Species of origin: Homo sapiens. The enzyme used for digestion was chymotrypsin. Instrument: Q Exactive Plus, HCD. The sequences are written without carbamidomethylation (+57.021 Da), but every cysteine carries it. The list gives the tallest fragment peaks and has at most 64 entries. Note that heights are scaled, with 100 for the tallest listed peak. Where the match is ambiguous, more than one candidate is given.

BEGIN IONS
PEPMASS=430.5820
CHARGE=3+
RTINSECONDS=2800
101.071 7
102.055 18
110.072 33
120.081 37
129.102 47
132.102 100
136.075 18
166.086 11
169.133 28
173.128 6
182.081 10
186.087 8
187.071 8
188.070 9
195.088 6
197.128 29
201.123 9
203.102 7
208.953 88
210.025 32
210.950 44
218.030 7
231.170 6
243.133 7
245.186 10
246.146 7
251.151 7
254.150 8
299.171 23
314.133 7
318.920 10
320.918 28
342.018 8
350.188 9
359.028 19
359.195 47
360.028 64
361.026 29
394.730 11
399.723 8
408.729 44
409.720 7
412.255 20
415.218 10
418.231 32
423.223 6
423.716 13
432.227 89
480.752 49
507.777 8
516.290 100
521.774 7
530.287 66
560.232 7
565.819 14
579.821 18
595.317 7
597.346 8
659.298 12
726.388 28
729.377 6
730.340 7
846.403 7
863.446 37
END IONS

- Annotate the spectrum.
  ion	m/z
y1	132.102
b7(2+)	432.227
b9(2+)	530.287
b8(2+)	480.752
b7	863.446
imm. H	110.072
b6	726.388
imm. E	102.055
b10(2+)	579.821
b7-NH3(2+)	423.716
b5	597.346
a1	101.071
b9-NH3(2+)	521.774
b7-H2O(2+)	423.223
y2	231.170

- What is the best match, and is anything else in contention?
  QRAIQEHPVVL
How sure: confident

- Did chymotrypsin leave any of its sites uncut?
  Missed sites: 0.